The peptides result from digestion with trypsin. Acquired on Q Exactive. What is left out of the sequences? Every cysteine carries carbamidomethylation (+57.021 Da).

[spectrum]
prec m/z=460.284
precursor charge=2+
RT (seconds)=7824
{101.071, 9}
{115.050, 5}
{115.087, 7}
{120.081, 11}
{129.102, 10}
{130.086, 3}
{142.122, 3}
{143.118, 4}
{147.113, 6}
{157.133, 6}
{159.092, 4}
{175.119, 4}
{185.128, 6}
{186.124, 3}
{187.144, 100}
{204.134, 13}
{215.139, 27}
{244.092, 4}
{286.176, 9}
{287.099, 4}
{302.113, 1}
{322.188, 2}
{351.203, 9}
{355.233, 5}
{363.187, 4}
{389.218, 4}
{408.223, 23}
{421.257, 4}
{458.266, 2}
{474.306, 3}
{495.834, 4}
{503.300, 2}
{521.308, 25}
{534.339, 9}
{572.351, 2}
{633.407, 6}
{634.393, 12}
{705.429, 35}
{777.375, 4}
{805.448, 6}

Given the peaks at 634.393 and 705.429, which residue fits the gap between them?
Here the gap is 71.036, a match for alanine (A) with its residue mass of 71.037.

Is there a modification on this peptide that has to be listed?
No, none to report.

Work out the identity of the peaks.
y1 +K (147.113), y2 +G (204.134), y3 +F (351.203), y4 +G (408.223), y5 +L (521.308), y6 +I (634.393), y7 +A (705.429), b2 +TI (215.139), b3 +A (286.176), y1-H2O (129.102), y1-NH3 (130.086), y2-H2O (186.124), a2 (187.144), internal IA-CO (157.133), internal IA (185.128), internal AILG (355.233), immonium F (120.081)

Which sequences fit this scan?
TIAILGFGK
P(correct): 0.99

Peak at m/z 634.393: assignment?
The ion observed at m/z 634.393 is y6. It represents the last 6 residues (ILGFGK), charge 1+.

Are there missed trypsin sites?
No.